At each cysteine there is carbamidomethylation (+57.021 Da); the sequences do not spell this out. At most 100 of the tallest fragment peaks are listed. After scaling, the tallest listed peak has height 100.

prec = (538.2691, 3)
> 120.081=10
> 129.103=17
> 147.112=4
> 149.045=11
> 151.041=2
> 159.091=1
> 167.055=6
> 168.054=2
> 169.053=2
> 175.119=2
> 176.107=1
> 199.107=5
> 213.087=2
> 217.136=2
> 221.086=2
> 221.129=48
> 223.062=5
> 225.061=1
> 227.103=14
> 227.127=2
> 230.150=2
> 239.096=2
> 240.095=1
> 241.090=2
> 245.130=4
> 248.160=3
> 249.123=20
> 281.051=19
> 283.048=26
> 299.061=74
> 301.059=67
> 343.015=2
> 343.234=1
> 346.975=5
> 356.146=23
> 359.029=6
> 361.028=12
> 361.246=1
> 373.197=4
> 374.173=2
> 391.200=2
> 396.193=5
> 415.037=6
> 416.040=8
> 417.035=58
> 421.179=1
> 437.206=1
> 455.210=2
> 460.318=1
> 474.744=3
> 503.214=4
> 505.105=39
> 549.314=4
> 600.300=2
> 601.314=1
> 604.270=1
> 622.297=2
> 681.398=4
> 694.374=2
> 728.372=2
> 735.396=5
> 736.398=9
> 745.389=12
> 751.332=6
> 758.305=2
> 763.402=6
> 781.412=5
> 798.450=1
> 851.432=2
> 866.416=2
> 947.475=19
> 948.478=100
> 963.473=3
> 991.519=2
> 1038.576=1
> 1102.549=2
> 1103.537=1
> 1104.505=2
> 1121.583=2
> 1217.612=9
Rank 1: TFFPEEVS(-h2o)SM(ox)VLTK (confidence 55%); else TFFPEEVSS(-h2o)M(ox)VLTK (confidence 10%)
Neutral mass: 1611.785 Da
Peak annotations for the leading candidate:
F immonium: 120.08
y1-H2O: 129.10
y1: 147.11
a2: 221.13
y2-H2O: 230.15
y2: 248.16
b2: 249.12
y3-H2O: 343.23
y3: 361.25
y7-H2O++: 373.20
b3: 396.19
y4: 460.32
y11-H2O++: 600.30
b5-H2O: 604.27
b5: 622.30
y6: 694.37
y7-H2O: 745.39
b6: 751.33
y7: 763.40
y9: 991.52
y10-H2O: 1102.55
y10-NH3: 1103.54
y11: 1217.61

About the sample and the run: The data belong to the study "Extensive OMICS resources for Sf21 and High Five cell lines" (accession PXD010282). Species listed for the study: Spodoptera frugiperda and Trichoplusia ni. The sample: strain: High Five; material: cells; extract: tryptic peptides, high pH reversed-phase prefractionated; method: MaxQuant Andromeda peak list, HCD FTMS. The sample was digested using trypsin. Where isotope peaks gave a fragment's charge, it was converted to its singly charged m/z.